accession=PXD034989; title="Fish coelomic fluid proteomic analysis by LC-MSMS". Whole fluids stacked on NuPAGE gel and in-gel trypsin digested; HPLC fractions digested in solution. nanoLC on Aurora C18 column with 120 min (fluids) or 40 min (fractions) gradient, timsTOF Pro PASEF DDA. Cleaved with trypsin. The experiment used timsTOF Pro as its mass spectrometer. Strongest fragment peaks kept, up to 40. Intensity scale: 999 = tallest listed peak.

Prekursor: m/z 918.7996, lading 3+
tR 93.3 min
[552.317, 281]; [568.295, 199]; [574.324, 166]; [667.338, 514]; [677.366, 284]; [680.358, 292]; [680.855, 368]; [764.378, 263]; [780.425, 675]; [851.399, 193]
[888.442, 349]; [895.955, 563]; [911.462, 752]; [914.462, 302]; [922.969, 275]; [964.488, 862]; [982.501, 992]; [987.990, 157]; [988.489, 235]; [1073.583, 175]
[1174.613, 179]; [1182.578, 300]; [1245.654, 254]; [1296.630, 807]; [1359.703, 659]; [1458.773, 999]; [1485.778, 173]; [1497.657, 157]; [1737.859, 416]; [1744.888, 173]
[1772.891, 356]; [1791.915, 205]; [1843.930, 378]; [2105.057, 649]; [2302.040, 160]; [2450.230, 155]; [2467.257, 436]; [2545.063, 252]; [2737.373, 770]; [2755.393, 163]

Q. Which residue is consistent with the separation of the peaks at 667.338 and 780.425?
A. The residue matching the gap of 113.087 is leucine or isoleucine (L/I), residue mass 113.084.

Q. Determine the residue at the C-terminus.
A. R, arginine.

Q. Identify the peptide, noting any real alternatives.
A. TWPEHLSLPLANVNEAAMLDYTLR
Match probability: 0.99
Close rivals: none

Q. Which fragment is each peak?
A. 552.317: y4+; 667.338: y5+; 680.358: b12++; 680.855: b12++ iso1; 764.378: b6+; 780.425: y6+; 851.399: b7+; 895.955: y16++; 911.462: y7+; 964.488: b8+; 982.501: y8+; 987.990: b18++; 988.489: b18++ iso1; 1174.613: b10+; 1182.578: y10+; 1245.654: b11+; 1296.630: y11+; 1359.703: b12+; 1458.773: b13+; 1744.888: a16+; 1772.891: b16+; 1843.930: b17+; 2450.230: y22-NH3+; 2467.257: y22+

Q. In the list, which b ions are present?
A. b6, b7, b8, b10, b11, b12, b13, b16, b17 and b18.

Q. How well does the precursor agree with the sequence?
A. Calc. m/z 918.8022, error -2.8 ppm.

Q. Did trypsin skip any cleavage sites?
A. No missed cleavages.

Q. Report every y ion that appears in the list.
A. y4, y5, y6, y7, y8, y10, y11, y16 and y22.